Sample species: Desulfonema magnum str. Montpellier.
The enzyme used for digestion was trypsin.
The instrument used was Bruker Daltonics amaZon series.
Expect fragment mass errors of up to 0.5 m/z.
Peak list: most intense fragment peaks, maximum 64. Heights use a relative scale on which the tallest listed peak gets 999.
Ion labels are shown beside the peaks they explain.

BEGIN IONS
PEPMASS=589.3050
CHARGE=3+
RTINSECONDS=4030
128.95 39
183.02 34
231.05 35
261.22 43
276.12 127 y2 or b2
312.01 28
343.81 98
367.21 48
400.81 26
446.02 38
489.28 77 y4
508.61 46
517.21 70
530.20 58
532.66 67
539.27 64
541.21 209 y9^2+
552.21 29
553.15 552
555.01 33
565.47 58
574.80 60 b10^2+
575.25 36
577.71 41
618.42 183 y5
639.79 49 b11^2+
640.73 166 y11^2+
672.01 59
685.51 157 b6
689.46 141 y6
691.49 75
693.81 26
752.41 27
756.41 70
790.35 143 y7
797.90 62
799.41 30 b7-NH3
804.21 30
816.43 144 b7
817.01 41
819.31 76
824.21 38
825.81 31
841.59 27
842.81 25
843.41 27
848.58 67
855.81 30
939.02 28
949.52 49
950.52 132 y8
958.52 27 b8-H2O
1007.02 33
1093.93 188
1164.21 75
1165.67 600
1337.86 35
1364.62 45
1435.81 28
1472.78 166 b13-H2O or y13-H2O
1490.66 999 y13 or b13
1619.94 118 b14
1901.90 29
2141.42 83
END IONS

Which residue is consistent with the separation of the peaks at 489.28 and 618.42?
The peaks are 129.14 apart, matching glutamate (E) with residue mass 129.04.

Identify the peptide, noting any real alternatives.
FKPLAQMC(cam)TAENVEK
Estimated probability: 99%

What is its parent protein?
enoyl-CoA hydratase (dnm_055620, A0A975BPW0), residues 583 to 597.

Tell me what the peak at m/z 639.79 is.
The peak at m/z 639.79 is assigned to b11^2+, which represents the first 11 residues (FKPLAQMCTAE), charge 2+.

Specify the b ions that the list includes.
b6, b7, b10, b11 and b14.

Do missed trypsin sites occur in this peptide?
No.